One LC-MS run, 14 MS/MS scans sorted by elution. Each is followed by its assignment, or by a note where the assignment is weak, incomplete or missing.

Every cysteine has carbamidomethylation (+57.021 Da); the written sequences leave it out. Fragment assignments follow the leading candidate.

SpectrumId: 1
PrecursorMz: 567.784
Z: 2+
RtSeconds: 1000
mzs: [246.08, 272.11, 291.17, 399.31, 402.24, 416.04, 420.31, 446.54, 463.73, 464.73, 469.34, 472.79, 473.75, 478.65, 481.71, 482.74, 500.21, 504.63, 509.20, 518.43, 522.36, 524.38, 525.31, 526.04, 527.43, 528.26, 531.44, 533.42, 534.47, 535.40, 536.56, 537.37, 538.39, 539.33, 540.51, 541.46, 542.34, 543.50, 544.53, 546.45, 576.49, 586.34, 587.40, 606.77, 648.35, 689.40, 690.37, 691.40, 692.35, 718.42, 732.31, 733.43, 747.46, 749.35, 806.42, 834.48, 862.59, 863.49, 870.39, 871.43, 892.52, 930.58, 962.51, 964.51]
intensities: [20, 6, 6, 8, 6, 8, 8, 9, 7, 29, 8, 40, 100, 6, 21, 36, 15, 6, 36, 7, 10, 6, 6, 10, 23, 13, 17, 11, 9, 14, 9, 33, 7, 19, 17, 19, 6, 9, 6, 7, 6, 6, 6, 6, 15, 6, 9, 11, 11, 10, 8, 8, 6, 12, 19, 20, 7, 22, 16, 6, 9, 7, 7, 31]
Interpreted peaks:
m/z 291.17: y3 +SGK
m/z 420.31: y4 +E
m/z 648.35: y6 +VE
m/z 749.35: y7 +T
m/z 806.42: y8 +G
m/z 863.49: y9 +G
m/z 964.51: y10 +T
m/z 482.74: y10(2+)
m/z 518.43: y11(2+) +A
m/z 272.11: b3 +VAT
m/z 586.34: b7
m/z 402.24: y4-18
m/z 732.31: y7-17
m/z 473.75: y10-18(2+)
m/z 469.34: b6-18
Best match: VATGGTVEESGK
Probability: 98%
Other possibilities: none found
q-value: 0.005

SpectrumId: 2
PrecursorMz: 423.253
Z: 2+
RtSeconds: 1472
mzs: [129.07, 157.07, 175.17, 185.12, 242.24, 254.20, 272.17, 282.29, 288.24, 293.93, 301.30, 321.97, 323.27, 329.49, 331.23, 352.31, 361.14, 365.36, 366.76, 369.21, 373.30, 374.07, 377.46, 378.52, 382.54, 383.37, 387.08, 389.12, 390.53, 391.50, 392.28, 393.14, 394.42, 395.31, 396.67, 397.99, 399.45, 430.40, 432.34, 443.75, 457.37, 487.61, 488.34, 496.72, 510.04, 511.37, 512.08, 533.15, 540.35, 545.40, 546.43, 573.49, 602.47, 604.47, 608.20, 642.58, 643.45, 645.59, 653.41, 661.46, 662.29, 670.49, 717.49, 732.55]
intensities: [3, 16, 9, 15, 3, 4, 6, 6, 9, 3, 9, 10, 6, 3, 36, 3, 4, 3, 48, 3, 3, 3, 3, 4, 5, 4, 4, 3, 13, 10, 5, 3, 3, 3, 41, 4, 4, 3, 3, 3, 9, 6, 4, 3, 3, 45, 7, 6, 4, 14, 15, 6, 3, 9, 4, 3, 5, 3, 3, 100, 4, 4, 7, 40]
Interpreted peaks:
m/z 301.30: y3 +PGK
m/z 457.37: y4 +R
m/z 604.47: y5 +F
m/z 661.46: y6 +G
m/z 331.23: y6(2+)
m/z 732.55: y7 +A
m/z 366.76: y7(2+)
m/z 185.12: b2 +IA
m/z 242.24: b3 +G
m/z 545.40: b5 +FR
m/z 642.58: b6 +P
m/z 321.97: b6(2+)
m/z 157.07: a2
m/z 662.29: y6 13C
Best match: IAGFRPGK
Probability: 90%
Other possibilities: none found
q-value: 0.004

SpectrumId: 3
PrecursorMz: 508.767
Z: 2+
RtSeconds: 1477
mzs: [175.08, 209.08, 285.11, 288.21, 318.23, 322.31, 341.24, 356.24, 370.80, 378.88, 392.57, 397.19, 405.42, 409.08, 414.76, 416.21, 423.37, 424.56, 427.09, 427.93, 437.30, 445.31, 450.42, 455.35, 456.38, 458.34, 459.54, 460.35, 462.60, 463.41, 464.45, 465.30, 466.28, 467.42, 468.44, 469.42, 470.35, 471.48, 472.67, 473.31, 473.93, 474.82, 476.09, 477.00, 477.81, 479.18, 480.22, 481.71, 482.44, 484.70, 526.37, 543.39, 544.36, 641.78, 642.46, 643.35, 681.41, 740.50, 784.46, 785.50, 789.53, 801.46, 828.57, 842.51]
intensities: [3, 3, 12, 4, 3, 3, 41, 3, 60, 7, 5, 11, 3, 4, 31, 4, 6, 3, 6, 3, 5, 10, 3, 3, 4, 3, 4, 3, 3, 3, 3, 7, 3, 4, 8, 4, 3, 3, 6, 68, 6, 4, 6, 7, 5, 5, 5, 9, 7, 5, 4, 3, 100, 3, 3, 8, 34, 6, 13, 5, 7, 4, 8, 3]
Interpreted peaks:
m/z 175.08: y1 +R
m/z 288.21: y2 +L
m/z 473.31: y4 +GQ
m/z 544.36: y5 +A
m/z 681.41: y6 +H
m/z 341.24: y6(2+)
m/z 828.57: y7 +F
m/z 414.76: y7(2+)
m/z 842.51: b8
m/z 318.23: b3-18
m/z 445.31: a4
Best match: STFHAGQLR
Probability: 98%
Other possibilities: none found
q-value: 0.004

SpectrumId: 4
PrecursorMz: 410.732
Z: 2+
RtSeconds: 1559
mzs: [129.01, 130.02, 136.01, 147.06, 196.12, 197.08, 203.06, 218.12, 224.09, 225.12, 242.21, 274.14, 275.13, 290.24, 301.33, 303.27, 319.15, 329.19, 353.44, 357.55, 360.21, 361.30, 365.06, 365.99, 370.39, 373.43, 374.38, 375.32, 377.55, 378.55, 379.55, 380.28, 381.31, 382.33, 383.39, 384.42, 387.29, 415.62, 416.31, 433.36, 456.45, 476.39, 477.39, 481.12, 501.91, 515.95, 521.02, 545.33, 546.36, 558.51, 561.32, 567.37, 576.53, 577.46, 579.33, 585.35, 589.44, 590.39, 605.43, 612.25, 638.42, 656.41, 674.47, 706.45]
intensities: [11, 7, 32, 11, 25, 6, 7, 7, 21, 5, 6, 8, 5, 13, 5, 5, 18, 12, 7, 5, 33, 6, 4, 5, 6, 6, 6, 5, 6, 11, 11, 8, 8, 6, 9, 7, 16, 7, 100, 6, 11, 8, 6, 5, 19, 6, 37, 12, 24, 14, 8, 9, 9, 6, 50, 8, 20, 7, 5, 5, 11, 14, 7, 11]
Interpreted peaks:
m/z 147.06: y1 +K
m/z 218.12: y2 +A
m/z 319.15: y3 +T
m/z 416.31: y4 +P
m/z 579.33: y5 +Y
m/z 290.24: y5(2+)
m/z 242.21: b2 +QL
m/z 129.01: y1-18
m/z 561.32: y5-18
m/z 224.09: b2-18
m/z 387.29: b3-18
m/z 585.35: b5-18
m/z 656.41: b6-18
m/z 136.01: imm. Y
Best match: QLYPTAK
Probability: 85%
Other possibilities: none found
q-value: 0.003

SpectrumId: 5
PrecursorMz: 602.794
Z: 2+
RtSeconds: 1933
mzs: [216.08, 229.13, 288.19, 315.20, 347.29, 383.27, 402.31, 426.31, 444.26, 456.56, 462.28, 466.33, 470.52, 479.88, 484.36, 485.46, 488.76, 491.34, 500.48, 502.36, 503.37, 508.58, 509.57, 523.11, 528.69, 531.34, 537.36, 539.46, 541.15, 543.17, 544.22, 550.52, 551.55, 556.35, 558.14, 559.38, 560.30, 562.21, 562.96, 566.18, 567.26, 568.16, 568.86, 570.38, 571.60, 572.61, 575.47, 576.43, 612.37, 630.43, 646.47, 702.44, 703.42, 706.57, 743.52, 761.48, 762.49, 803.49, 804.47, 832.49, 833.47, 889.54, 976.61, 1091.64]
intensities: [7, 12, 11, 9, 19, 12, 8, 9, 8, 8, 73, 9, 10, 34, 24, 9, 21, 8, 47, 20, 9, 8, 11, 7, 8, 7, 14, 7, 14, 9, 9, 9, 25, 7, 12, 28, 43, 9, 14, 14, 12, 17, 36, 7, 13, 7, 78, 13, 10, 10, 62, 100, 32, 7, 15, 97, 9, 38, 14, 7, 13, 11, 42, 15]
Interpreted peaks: no assignments
Best match: none found

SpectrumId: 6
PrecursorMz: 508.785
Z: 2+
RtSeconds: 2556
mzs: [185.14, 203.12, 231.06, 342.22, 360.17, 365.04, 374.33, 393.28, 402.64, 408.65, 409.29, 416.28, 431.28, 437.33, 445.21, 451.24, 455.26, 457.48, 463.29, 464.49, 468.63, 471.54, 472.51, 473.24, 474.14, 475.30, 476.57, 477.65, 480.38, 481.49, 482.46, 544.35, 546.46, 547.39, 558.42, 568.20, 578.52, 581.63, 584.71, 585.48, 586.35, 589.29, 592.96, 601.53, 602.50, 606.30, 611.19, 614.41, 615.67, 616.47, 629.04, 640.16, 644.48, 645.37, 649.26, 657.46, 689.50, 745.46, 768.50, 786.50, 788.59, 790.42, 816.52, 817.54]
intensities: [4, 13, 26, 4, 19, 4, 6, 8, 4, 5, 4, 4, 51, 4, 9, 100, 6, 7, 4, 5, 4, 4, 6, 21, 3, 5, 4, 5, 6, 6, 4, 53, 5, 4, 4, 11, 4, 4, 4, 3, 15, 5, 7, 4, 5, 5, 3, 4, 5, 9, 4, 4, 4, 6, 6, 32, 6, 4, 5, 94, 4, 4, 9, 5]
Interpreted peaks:
m/z 374.33: y3 +NLK
m/z 431.28: y4 +G
m/z 544.35: y5 +L
m/z 657.46: y6 +I
m/z 786.50: y7 +E
m/z 231.06: b2 +TE
m/z 360.17: b3 +E
m/z 473.24: b4 +I
m/z 586.35: b5 +L
m/z 768.50: y7-18
m/z 342.22: b3-18
m/z 455.26: b4-18
m/z 568.20: b5-18
m/z 203.12: a2
m/z 445.21: a4
m/z 474.14: b4 13C
Best match: TEEILGNLK
Probability: 90%
Other possibilities: none found
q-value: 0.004

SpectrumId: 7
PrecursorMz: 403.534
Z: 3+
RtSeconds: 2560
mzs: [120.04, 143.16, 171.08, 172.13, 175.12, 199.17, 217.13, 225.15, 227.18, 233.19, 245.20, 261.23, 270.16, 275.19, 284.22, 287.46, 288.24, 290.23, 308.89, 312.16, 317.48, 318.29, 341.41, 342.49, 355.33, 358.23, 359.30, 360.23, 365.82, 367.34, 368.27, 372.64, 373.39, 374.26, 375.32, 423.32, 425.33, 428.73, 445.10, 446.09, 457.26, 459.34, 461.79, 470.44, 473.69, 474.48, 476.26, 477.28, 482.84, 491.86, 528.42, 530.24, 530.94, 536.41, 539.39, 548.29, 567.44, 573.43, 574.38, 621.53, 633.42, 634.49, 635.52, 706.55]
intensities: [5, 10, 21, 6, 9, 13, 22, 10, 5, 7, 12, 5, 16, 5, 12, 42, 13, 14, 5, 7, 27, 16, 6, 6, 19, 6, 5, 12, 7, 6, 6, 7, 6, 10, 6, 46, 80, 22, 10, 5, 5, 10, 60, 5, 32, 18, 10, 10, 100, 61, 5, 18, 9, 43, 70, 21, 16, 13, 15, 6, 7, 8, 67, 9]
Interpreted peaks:
m/z 284.22: y2 +HK
m/z 470.44: y3 +W
m/z 567.44: y4 +P
m/z 341.41: y5(2+) +N
m/z 425.33: y7(2+) +PA
m/z 482.84: y8(2+) +D
m/z 539.39: y9(2+) +L
m/z 245.20: b2 +ML
m/z 360.23: b3 +D
m/z 457.26: b4 +P
m/z 528.42: b5 +A
m/z 227.18: b2-18
m/z 217.13: a2
Best match: MLDPANPWHK
Probability: 98%
Other possibilities: none found
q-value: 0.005

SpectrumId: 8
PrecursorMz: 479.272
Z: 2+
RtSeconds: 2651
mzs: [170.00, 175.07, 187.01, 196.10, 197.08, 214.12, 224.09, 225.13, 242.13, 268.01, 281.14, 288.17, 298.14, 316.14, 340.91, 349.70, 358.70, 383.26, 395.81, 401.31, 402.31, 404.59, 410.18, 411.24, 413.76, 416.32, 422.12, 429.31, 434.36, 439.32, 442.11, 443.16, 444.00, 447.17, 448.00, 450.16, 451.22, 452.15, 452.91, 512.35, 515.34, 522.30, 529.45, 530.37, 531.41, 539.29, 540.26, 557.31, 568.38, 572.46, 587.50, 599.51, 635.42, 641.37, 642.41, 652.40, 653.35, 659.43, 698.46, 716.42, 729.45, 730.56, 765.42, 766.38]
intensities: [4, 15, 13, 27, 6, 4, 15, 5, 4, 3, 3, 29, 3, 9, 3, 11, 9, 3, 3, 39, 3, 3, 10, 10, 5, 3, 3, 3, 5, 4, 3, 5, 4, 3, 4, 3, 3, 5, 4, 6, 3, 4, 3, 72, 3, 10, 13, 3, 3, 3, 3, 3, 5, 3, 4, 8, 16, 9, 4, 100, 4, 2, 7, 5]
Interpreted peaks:
m/z 175.07: y1 +R
m/z 288.17: y2 +L
m/z 401.31: y3 +L
m/z 530.37: y4 +E
m/z 659.43: y5 +E
m/z 716.42: y6 +G
m/z 358.70: y6(2+)
m/z 242.13: b2 +QL
m/z 557.31: b5 +GEE
m/z 383.26: y3-18
m/z 512.35: y4-18
m/z 641.37: y5-18
m/z 698.46: y6-18
m/z 349.70: y6-18(2+)
m/z 224.09: b2-18
m/z 281.14: b3-18
m/z 410.18: b4-18
m/z 539.29: b5-18
m/z 540.26: b5-17
m/z 652.40: b6-18
m/z 653.35: b6-17
m/z 765.42: b7-18
m/z 214.12: a2
m/z 402.31: y3 13C
m/z 531.41: y4 13C
Best match: QLGEELLR
Probability: 98%
Other possibilities: none found
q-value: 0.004

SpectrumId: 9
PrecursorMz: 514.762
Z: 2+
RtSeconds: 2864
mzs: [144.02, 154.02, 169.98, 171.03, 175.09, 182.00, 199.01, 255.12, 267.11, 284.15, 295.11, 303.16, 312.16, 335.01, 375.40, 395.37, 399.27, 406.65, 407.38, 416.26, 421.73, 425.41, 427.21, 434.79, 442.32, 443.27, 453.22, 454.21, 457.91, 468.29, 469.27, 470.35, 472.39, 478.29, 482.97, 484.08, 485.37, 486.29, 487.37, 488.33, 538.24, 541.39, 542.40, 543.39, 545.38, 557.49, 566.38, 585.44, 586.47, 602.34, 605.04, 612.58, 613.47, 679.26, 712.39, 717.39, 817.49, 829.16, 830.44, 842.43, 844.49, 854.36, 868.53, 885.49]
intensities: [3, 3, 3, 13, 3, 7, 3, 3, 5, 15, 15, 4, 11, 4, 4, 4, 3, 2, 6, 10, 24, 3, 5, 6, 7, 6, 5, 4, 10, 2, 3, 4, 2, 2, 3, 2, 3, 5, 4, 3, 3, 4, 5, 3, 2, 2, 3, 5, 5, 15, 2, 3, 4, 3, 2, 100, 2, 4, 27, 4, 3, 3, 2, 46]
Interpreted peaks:
m/z 175.09: y1 +R
m/z 303.16: y3 +GA
m/z 416.26: y4 +L
m/z 717.39: y6 +WD
m/z 830.44: y7 +L
m/z 199.01: b2 +(-17.03)-QS
m/z 312.16: b3 +L
m/z 854.36: b8
m/z 399.27: y4-17
m/z 182.00: b2-17
m/z 295.11: b3-17
m/z 171.03: a2
m/z 284.15: a3
Best match: (-17.03)-QSLWDLGAR
Probability: 40%
Other possibilities: (-17.03)-QSLDWLGAR 15%
The peaks leave doubt about the order of one residue pair.

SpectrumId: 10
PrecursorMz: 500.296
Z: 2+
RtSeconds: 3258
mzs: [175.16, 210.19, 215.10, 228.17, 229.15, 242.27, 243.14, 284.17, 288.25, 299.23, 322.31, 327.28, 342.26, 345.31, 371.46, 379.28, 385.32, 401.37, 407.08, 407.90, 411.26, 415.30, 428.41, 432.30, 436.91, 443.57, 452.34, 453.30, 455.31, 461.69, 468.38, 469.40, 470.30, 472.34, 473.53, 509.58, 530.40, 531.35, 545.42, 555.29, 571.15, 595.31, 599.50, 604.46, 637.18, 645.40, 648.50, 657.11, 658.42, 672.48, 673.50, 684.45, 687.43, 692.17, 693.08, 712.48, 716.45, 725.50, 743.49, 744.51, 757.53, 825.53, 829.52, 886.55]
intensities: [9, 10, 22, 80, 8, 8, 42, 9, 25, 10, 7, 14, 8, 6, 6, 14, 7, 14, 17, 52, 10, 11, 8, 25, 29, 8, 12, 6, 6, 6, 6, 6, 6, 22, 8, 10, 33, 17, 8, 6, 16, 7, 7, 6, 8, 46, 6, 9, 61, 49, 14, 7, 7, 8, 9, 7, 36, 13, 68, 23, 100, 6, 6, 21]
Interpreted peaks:
m/z 175.16: y1 +R
m/z 288.25: y2 +L
m/z 401.37: y3 +L
m/z 530.40: y4 +E
m/z 658.42: y5 +Q
m/z 757.53: y6 +V
m/z 379.28: y6(2+)
m/z 886.55: y7 +E
m/z 243.14: b2 +LE
m/z 342.26: b3 +V
m/z 470.30: b4 +Q
m/z 712.48: b6 +EL
m/z 825.53: b7 +L
m/z 452.34: b4-18
m/z 215.10: a2
m/z 684.45: a6
Best match: LEVQELLR
Probability: 98%
Other possibilities: none found
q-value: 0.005

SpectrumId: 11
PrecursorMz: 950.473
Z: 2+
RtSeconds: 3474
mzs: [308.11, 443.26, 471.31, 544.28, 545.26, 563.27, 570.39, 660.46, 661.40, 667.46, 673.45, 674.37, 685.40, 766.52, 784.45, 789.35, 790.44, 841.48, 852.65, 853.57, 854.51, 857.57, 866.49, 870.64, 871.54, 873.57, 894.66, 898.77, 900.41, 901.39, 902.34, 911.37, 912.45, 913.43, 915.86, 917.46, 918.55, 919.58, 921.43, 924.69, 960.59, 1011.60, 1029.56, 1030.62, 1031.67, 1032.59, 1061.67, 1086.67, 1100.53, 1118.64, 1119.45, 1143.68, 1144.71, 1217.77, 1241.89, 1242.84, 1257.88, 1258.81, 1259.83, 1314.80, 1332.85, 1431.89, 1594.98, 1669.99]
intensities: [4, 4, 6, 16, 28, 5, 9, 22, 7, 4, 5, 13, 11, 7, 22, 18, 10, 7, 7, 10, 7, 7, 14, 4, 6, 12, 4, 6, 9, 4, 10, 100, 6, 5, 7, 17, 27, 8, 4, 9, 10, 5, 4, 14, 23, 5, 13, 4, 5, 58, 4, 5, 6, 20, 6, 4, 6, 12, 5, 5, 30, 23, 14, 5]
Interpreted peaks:
m/z 545.26: y5
m/z 660.46: y6 +D
m/z 789.35: y7 +E
m/z 917.46: y8 +Q
m/z 1030.62: y9 +L
m/z 1143.68: y10 +L
m/z 443.26: b4
m/z 870.64: b8
m/z 900.41: y8-17
m/z 852.65: b8-18
m/z 853.57: b8-17
m/z 661.40: y6 13C
m/z 790.44: y7 13C
m/z 901.39: y8-17 13C
Best match: ELEASLNLLQEDQNAGR
Probability: 99%
Other possibilities: none found
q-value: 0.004

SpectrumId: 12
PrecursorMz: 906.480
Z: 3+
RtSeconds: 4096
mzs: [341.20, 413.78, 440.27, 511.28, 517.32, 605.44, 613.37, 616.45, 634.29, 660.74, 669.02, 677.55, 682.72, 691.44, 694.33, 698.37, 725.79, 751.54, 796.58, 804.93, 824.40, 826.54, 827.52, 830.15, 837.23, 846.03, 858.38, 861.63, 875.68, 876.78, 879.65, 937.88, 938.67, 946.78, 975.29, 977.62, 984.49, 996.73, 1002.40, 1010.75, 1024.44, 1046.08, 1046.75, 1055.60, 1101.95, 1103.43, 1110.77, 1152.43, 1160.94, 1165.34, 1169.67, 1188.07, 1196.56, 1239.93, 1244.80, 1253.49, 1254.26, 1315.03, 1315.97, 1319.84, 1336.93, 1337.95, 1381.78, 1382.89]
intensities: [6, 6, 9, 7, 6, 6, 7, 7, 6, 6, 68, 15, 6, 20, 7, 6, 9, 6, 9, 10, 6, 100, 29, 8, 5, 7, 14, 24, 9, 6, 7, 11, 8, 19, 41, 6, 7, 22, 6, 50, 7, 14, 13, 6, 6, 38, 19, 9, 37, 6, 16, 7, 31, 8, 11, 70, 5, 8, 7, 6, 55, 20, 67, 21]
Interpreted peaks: no assignments
Best match: unidentified

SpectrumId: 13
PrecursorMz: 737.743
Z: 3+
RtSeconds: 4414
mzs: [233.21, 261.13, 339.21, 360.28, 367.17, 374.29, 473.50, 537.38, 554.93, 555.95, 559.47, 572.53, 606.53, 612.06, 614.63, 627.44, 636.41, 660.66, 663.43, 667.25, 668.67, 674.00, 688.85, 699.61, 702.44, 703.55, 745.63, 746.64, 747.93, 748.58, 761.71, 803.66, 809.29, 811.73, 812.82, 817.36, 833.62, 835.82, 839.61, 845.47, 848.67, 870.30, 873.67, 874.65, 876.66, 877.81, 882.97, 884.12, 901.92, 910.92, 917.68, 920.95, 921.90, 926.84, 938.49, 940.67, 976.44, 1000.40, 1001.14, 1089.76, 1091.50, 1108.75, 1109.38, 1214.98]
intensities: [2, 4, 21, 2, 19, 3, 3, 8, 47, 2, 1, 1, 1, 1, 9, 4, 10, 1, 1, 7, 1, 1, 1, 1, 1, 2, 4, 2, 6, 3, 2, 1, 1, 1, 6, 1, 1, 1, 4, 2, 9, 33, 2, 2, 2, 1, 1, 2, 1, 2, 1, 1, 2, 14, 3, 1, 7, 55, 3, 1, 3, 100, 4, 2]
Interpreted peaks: no assignments
Best match: no peptide assigned

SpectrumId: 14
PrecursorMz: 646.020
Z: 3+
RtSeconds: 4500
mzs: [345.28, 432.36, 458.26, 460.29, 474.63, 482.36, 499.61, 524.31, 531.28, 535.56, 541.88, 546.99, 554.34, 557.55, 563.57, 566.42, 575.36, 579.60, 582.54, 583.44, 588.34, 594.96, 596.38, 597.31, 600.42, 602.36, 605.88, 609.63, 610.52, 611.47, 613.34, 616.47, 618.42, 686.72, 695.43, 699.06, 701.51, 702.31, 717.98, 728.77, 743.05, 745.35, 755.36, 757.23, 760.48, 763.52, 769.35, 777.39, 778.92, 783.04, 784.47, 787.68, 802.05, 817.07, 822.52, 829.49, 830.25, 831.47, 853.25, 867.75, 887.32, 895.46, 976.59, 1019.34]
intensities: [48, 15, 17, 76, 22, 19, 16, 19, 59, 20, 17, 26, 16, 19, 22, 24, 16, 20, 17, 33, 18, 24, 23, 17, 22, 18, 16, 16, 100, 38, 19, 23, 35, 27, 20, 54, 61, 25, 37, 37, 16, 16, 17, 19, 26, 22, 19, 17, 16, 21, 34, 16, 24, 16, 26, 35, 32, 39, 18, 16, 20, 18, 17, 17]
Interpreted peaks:
m/z 531.28: y5
m/z 701.51: y7 +GL
m/z 829.49: y8 +Q
m/z 760.48: b7
m/z 831.47: b8 +A
m/z 554.34: b10(2+) +YL
m/z 618.42: b11(2+) +Q
m/z 895.46: b17(2+)
Best match: TEMDALVAYLQGLGTIIK
Probability: 85%
Other possibilities: none found
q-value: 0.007

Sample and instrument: Proteins were cut into peptides with trypsin. Fragments were measured at unit resolution, so match them within 0.5 m/z.